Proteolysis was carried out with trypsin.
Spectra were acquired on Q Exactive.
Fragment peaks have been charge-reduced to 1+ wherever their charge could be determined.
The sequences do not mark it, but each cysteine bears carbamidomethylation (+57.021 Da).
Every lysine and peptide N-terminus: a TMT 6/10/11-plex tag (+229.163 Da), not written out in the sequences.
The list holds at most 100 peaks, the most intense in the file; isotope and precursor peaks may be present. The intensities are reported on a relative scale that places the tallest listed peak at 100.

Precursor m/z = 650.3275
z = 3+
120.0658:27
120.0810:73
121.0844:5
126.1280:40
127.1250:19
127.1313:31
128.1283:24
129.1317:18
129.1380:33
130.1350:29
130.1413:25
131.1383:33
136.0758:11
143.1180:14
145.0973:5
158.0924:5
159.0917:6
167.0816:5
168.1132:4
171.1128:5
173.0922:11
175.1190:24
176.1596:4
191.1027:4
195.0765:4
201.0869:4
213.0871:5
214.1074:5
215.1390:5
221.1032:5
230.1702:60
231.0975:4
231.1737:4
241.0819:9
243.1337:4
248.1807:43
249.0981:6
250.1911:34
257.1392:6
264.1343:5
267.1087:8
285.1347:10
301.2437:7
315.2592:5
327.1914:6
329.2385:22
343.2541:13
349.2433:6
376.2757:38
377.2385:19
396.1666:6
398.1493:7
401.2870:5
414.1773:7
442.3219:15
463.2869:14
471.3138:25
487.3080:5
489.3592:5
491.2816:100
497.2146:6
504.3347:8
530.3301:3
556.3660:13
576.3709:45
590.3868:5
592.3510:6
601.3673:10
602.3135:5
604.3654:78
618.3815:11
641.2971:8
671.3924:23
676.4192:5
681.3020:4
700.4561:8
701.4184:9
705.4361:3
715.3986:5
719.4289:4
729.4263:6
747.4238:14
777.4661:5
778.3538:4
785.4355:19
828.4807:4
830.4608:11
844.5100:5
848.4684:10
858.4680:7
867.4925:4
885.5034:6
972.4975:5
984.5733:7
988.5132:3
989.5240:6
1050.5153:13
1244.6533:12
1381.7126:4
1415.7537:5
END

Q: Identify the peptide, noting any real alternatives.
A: FNLPPSVMEHFETAT
Certainty: 99%
Not ruled out: n/a

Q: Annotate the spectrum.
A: [(491.2816, "b2"), (604.3654, "b3"), (120.0810, "Imm-F"), (230.1702, "whole tag"), (576.3709, "a3"), (126.1280, "reporter ion"), (131.1383, "reporter ion"), (129.1380, "reporter ion"), (127.1313, "reporter ion"), (130.1350, "reporter ion"), (120.0658, "y1"), (130.1413, "reporter ion"), (128.1283, "reporter ion"), (127.1250, "reporter ion"), (377.2385, "b1"), (129.1317, "reporter ion"), (463.2869, "a2"), (1244.6533, "b9"), (173.0922, "y2-H2O"), (701.4184, "b4"), (641.2971, "int(PPSVME)"), (398.1493, "int(MEH)"), (984.5733, "b7"), (414.1773, "int(EHF)"), (396.1666, "int(EHF-H2O)"), (885.5034, "b6"), (349.2433, "a1"), (497.2146, "int(VMEH)"), (121.0844, "Imm-F isotope"), (1381.7126, "b10"), (867.4925, "b6-H2O"), (191.1027, "y2"), (231.1737, "whole tag isotope"), (778.3538, "y14-NH3^2"), (681.3020, "int(PSVMEH)")]